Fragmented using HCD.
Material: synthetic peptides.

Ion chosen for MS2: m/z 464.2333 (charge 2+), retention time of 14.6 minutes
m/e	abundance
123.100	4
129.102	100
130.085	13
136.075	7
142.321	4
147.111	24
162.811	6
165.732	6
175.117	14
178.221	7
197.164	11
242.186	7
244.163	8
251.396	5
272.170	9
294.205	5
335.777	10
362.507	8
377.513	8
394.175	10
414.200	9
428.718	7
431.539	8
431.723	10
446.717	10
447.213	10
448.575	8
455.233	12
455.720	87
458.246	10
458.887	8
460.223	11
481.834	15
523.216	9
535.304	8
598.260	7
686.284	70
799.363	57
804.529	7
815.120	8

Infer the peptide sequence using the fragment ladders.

Since the precursor at m/z 464.2333 has charge 2+, its neutral mass is 926.452 Da.

y ladder, starting at 19.018 for water plus a proton, read from the C-terminus:
y1 147.111: +128.093 = K
y3 394.175: +247.064 = a mass that would fit C(+57.02) + S
y4 523.216: +129.041 = E
y5 686.284: +163.068 = Y
y6 799.363: +113.079 = L/I
Remaining mass between the last y ion and MH+: 128.10 = K

Partial sequence: KLYE<247.064>K. L is written for L/I.

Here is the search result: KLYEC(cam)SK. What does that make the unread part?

247.064 = C(cam)S (calculated 247.063)
The whole peptide comes to 926.453 Da, against 926.452 measured.

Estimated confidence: firm, 99%
Annotation:
129.102	y1-18
130.085	y1-17
136.075	imm(Y)
147.111	y1
242.186	b2
394.175	y3
455.233	parent-18^2
455.720	parent-17^2
523.216	y4
686.284	y5
799.363	y6